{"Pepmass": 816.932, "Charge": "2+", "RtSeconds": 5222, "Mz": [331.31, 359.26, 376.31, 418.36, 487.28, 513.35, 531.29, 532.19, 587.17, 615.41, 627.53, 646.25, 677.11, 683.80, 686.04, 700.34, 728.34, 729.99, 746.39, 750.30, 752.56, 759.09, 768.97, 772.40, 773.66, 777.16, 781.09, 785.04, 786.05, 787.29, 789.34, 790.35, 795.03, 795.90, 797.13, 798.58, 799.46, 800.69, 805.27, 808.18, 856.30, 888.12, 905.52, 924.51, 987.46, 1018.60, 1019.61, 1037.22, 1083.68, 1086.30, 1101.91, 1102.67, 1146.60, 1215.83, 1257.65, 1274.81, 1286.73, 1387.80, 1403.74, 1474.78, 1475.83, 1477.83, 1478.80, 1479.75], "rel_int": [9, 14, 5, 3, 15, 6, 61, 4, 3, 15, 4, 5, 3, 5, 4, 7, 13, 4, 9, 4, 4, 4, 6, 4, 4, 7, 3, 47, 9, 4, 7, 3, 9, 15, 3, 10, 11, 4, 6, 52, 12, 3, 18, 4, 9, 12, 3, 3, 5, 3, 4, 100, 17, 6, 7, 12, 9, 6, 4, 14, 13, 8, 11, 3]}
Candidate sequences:
1) (tmt)-EQQLQMDLATAR - secure, 99%
Mods: a TMT 6/10/11-plex tag on the N-terminus
Calculated monoisotopic mass: 1631.8504 Da
Intensity explained: 57%
Bond coverage: 9 of 11
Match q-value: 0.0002
Order not shown by the fragments: Q5-M6, A11-R12
Peak identities: 331.31 -> a1 | 359.26 -> b1 | 418.36 -> y4 | 487.28 -> b2 | 513.35 -> y5-H2O | 531.29 -> y5 | 532.19 -> y5 13C | 615.41 -> b3 | 646.25 -> y6 | 728.34 -> b4 | 808.18 -> p-H2O++ | 905.52 -> y8 | 987.46 -> b6 | 1018.60 -> y9 | 1019.61 -> y9 13C | 1102.67 -> b7 | 1146.60 -> y10 | 1257.65 -> y11-NH3 | 1274.81 -> y11 | 1286.73 -> b9 | 1387.80 -> b10

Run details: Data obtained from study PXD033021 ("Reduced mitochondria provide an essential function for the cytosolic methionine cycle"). Sample origin: Paratrimastix pyriformis. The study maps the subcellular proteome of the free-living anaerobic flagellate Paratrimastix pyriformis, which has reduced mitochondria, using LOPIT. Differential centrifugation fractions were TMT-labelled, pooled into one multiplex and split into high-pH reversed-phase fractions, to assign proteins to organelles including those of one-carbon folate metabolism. Sample details: material: cells; tmt channels: differential centrifugation subcellular fractions (LOPIT). Peptides were produced with trypsin as the protease. MS/MS on Orbitrap Fusion, fragmentation by CID. The fragment scans are low resolution (about ±0.5 m/z).